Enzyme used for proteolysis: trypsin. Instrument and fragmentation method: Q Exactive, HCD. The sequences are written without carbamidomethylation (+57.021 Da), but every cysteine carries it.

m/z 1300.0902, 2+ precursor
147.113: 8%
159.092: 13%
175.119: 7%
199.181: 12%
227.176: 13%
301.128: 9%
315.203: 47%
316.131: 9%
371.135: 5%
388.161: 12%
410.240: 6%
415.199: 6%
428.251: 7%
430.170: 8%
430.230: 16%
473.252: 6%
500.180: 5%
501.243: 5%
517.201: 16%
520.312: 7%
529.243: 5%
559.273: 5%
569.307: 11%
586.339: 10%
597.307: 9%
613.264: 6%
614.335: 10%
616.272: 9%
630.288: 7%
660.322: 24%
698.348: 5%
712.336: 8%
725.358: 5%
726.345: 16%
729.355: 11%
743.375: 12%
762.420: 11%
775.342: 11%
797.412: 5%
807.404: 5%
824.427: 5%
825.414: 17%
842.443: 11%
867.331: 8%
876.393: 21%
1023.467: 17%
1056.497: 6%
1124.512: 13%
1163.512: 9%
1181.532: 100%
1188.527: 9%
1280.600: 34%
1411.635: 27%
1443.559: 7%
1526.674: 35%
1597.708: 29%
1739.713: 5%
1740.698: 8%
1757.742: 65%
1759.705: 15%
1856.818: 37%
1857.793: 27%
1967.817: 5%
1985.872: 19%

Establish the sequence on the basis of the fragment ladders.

The precursor is at m/z 1300.0902, its charge is 2+, and its neutral mass is 2598.166 Da.

The y-ion series, read from the C-terminus, with a start of 19.018 (water plus a proton):
y1 147.113: +128.095 = K
y3 315.203: +168.090 = tentatively A + P, order unknown
y4 430.230: +115.027 = D
y5 559.273: +129.043 = E
y6 660.322: +101.049 = T
y7 775.342: +115.020 = D
y8 876.393: +101.051 = T
y9 1023.467: +147.074 = F
y10 1124.512: +101.045 = T
y11 1181.532: +57.020 = G
y12 1280.600: +99.068 = V
y13 1411.635: +131.035 = M
y14 1526.674: +115.039 = D
y15 1597.708: +71.034 = A
y16 1757.742: +160.034 = C(+57.02)
y17 1856.818: +99.076 = V
y18 1985.872: +129.054 = E
Whole peptide (MH+) minus the last y ion: 613.30 = unidentified residues

We read the b series from the N-terminus, starting from a proton (1.007):
b2 227.176: +226.169 = a mass that would fit L/I + L/I
b4 428.251: +201.075 = tentatively N + S, order unknown
b5 614.335: +186.084 = W
b6 743.375: +129.040 = E
b7 842.443: +99.068 = V
b 1188.527: +346.084 = unidentified residues

From these steps alone: [gap 226.169][gap 201.075]WEVCADMVGTFTDTED[gap 168.090]K.

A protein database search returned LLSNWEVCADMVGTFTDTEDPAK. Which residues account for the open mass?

226.169 = LL (calculated 226.168)
201.075 = SN (calculated 201.075)
168.090 = PA (calculated 168.090)
Peptide mass: 2598.162 Da (calculated).

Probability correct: 99%
Marked peaks: y1+ = 147.113, y3+ = 315.203, y4+ = 430.230, y5+ = 559.273, y6+ = 660.322, y7+ = 775.342, y8+ = 876.393, y9+ = 1023.467, y10+ = 1124.512, y11+ = 1181.532, y12+ = 1280.600, y13+ = 1411.635, y14+ = 1526.674, y15+ = 1597.708, y16+ = 1757.742, y17+ = 1856.818, y18+ = 1985.872, b2+ = 227.176, b4+ = 428.251, b5+ = 614.335, b6+ = 743.375, b7+ = 842.443, b10+ = 1188.527, y11-H2O+ = 1163.512, y16-H2O+ = 1739.713, y16-NH3+ = 1740.698, y18-H2O+ = 1967.817, b4-H2O+ = 410.240, b5-NH3+ = 597.307, b6-H2O+ = 725.358, b6-NH3+ = 726.345, b7-H2O+ = 824.427, b7-NH3+ = 825.414, b9-NH3+ = 1056.497, a2+ = 199.181, a5+ = 586.339, internal-NW = 301.128, internal-WE = 316.131, internal-SNW = 388.161, internal-WEV = 415.199, internal-NWE = 430.170, internal-LSNW = 501.243, internal-SNWE = 517.201, internal-NWEV = 529.243, imm W = 159.092